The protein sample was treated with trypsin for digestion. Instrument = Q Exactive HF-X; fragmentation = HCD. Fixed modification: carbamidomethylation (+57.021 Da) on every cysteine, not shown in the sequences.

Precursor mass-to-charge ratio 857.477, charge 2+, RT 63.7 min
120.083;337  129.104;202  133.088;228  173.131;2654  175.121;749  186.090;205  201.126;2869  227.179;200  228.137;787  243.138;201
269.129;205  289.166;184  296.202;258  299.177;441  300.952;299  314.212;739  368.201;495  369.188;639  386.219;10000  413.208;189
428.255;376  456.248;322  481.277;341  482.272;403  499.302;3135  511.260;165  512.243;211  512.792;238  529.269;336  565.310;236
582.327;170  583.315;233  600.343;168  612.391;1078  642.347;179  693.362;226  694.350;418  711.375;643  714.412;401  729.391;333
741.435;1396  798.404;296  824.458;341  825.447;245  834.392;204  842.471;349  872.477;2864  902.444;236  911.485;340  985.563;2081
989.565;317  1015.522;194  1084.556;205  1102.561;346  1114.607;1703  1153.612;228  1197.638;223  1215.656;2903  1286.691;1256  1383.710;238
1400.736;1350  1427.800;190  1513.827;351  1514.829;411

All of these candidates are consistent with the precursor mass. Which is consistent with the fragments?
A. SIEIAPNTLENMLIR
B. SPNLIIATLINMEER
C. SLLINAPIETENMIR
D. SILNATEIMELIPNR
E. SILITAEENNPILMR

D - SILNATEIMELIPNR. For the b and y ions, the match counts are 3 for A, 1 for B, 6 for C, 20 for D and 5 for E.

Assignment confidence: secure, 99%
Explained peaks: y3 386.219; y4 499.302; y10 1215.656; b2 201.126; y7 872.477; a2 173.131; y8 985.563; y9 1114.607; y6 741.435; y12 1400.736; y11 1286.691; y5 612.391; int. LN 228.137; y1 175.121; b3 314.212; b7-H2O 711.375; int. LNA 299.177; y13 isotope 1514.829; b5-NH3 482.272; b4 428.255; y13 1513.827; b8 842.471; b10 1102.561; b8-H2O 824.458; b7 729.391; b3-H2O 296.202; b8-NH3 825.447; y12-NH3 1383.710; b6-NH3 583.315; b11-H2O 1197.638; int. NA 186.090; b10-H2O 1084.556; int. EI 243.138; int. IL 227.179; y2 289.166; b6-H2O 582.327; b6 600.343